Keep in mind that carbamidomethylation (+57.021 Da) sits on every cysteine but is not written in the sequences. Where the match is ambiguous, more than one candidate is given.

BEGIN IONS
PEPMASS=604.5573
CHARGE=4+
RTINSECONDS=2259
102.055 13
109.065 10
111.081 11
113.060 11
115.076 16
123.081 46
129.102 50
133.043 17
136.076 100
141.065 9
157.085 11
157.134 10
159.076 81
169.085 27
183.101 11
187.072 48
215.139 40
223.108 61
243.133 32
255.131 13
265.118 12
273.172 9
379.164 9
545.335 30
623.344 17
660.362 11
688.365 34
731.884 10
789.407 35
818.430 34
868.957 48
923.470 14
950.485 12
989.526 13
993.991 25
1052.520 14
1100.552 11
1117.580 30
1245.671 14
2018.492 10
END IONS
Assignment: N(+0.98)ALESYTYNIKQTVEDEKLR
Assignment confidence: high
PTMs: deamidation on N1
Calculated mass: 2414.1965 Da
Mass error: +1.5 ppm
Bond coverage: 11 of 19
Protein: Heat shock-related 70 kDa protein 2 (HSPA2, P54652)
Location: 543-562
Taxon: Homo sapiens
Neutral mass: 2414.200 Da
Stretches of unproven order: N1-A2, L3-E4, Y8-I10, T13-V14, E17-R20
Assignments:
  545.335 y4
  273.172 y4²⁺
  660.362 y5
  789.407 y6
  989.526 y8
  1117.580 y9
  1245.671 y10
  623.344 y10²⁺
  818.430 y13²⁺
  868.957 y14²⁺
  950.485 y15²⁺
  993.991 y16²⁺
  187.072 b2
  1100.552 y9-NH3
  159.076 a2
  215.139 internal LE-CO
  243.133 internal LE
  265.118 internal YT
  102.055 immonium E
  136.076 immonium Y

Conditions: Source organism: Homo sapiens. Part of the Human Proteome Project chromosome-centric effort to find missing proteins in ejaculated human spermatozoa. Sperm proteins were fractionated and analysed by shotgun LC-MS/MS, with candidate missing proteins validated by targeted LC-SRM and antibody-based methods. The sample: material: ejaculated spermatozoa. Digest: trypsin. Fragmented by HCD.